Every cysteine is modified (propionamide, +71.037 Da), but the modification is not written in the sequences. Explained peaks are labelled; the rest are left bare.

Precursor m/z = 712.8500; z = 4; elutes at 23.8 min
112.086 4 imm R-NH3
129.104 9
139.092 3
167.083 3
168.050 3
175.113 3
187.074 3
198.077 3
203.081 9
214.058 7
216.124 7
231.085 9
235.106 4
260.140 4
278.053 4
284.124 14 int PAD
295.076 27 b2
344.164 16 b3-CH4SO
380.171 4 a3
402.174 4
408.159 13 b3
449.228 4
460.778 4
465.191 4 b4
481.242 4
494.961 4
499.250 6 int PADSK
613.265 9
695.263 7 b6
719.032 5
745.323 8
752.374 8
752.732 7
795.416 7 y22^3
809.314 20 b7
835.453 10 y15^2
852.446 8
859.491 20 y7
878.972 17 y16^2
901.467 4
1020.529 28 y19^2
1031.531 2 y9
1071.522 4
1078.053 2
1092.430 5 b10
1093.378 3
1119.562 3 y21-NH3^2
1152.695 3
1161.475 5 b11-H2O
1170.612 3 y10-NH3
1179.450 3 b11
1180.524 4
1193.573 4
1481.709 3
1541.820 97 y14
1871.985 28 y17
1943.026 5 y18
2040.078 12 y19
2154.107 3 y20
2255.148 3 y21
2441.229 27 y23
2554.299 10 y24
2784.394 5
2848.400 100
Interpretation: M[Oxidation]M[Oxidation]LGETNPADSKPGSIRGDLCINIGR
Confidence in the match: near certain, 99%
Also possible: none in contention
Mods: oxidation on M1 and oxidation on M2
Elemental formula: C116H198N36O41S3
Monoisotopic mass: 2847.3677 Da
Share of listed intensity explained: 60%
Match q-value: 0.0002
Source protein: Nucleoside diphosphate kinase B (LOC127374644, A0A8C4HBL2)
Measured neutral mass: 2847.371 Da

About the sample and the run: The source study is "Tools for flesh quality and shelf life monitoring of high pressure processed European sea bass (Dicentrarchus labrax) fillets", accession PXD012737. The sample analysed here came from Dicentrarchus labrax. Conditions of this sample: run type: pooled QC. enzyme=trypsin. The data come from TripleTOF 5600.